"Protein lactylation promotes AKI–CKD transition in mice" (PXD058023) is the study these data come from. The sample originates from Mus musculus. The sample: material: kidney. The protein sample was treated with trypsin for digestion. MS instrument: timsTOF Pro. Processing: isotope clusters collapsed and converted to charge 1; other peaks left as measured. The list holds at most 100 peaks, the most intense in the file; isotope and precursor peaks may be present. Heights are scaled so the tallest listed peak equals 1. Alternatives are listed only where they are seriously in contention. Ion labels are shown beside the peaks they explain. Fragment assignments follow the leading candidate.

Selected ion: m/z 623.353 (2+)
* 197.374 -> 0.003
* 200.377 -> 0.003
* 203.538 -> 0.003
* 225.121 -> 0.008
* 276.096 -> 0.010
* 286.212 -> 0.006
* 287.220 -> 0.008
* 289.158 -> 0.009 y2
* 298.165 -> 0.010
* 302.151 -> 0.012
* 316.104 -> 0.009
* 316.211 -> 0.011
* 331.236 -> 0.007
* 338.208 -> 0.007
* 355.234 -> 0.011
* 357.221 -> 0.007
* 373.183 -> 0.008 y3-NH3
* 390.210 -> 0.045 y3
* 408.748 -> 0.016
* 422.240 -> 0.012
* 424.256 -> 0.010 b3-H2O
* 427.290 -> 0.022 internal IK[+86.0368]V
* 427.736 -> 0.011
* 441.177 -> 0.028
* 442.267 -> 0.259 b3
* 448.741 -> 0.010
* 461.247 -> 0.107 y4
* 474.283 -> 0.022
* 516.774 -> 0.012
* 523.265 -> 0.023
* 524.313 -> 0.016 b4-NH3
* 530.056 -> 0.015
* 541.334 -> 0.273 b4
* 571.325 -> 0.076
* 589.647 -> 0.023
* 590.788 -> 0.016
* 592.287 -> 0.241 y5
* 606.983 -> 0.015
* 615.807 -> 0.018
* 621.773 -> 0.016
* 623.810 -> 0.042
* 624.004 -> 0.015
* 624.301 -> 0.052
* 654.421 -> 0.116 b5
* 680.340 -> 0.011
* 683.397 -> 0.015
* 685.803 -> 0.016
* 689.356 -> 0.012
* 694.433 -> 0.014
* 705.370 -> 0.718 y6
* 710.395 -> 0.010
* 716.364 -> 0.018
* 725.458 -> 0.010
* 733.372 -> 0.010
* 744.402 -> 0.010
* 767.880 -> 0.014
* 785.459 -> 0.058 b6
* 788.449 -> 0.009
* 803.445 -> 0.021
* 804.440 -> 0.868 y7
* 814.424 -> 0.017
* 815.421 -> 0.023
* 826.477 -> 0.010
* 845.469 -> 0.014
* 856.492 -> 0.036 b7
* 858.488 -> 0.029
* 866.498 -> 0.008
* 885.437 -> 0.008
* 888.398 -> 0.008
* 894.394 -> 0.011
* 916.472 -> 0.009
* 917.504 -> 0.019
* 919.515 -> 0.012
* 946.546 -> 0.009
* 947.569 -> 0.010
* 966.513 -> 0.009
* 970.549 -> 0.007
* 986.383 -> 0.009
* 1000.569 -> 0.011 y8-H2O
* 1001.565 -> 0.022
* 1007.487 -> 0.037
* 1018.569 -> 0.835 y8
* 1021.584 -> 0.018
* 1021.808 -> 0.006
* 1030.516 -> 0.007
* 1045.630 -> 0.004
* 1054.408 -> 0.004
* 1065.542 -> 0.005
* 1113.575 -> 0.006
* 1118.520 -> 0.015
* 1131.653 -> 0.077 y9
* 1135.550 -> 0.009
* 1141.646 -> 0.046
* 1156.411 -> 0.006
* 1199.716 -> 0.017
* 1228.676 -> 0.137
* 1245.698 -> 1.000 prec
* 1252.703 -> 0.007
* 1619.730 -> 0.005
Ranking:
- NIK[+86.0368]VIMATNR, 45%
- NIK[+86.0368]VLMATNR, 45%
Leucine and isoleucine cannot be told apart here.
Observed mass: 1244.691 Da